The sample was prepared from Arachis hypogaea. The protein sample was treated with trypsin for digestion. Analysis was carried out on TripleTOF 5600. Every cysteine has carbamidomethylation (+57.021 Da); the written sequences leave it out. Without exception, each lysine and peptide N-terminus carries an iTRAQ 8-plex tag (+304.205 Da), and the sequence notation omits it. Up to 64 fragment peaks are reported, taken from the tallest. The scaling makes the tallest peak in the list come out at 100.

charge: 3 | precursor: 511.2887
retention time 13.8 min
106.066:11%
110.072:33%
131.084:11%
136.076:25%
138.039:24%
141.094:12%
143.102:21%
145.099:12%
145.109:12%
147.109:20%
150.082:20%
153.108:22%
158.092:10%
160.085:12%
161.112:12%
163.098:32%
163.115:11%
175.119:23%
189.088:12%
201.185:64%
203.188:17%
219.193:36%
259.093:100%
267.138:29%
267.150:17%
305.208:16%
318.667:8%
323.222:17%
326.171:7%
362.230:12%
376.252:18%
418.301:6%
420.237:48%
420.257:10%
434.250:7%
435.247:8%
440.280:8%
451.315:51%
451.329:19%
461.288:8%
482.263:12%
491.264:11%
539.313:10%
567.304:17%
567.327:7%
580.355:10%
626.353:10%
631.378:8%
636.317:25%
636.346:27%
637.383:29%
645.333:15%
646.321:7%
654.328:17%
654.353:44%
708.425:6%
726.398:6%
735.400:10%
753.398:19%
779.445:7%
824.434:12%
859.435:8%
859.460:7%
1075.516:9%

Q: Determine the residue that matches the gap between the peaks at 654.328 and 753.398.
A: Difference 99.070, in line with valine (V) (residue mass 99.068).

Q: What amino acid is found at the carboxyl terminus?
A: Lysine, symbol K.

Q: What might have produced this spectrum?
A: DFSVAAGEK, probability 0.99

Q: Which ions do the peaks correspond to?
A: intact tag 305.21, b1 420.24, y1 451.32, a2 539.31, b2 567.30, y2 580.36, a3 626.35, b3-H2O 636.32, y3 637.38, b3 654.33, y4 708.43, b4-H2O 735.40, b4 753.40, y5 779.45, b5 824.43

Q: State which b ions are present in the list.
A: b1, b2, b3, b4 and b5.